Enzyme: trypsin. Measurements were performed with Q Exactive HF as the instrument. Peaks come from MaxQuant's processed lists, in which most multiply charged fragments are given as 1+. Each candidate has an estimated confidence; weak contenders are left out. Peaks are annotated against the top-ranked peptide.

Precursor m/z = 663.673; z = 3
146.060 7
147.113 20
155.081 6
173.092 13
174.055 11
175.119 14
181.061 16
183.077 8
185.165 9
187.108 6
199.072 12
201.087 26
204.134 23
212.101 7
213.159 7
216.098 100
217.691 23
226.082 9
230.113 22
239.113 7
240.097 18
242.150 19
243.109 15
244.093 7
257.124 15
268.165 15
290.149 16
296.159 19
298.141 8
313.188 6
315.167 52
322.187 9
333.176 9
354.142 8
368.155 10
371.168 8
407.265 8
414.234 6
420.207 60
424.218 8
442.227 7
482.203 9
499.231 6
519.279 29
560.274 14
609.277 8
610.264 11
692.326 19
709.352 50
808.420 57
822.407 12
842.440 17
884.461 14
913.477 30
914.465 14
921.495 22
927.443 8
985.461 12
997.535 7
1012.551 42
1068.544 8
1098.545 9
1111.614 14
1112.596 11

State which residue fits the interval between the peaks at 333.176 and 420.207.
A difference of 87.031 is observed; it matches serine (S), residue mass 87.032.

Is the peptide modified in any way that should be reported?
Yes, the peptide is modified: oxidation to kynurenine on W12.

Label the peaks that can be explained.
147.113 y1 +K | 204.134 y2 +G | 333.176 y3 +E | 420.207 y4 +S | 519.279 y5 +V | 709.352 y6 +W(+3.99) | 808.420 y7 +V | 921.495 y8 +L | 201.087 b2 +EA | 442.227 b4 +IQ | 187.108 y2-NH3 | 315.167 y3-H2O | 692.326 y6-NH3 | 183.077 b2-H2O | 296.159 b3-H2O | 424.218 b4-H2O | 173.092 a2 | 414.234 a4 | 313.188 int AIQ | 371.168 int QQN

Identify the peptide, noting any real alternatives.
EAIQQQQNQLVW(+3.99)VSEGK, probability 0.90

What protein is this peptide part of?
Tight junction protein 1 (TJP1, Q07157), residues 788 to 804.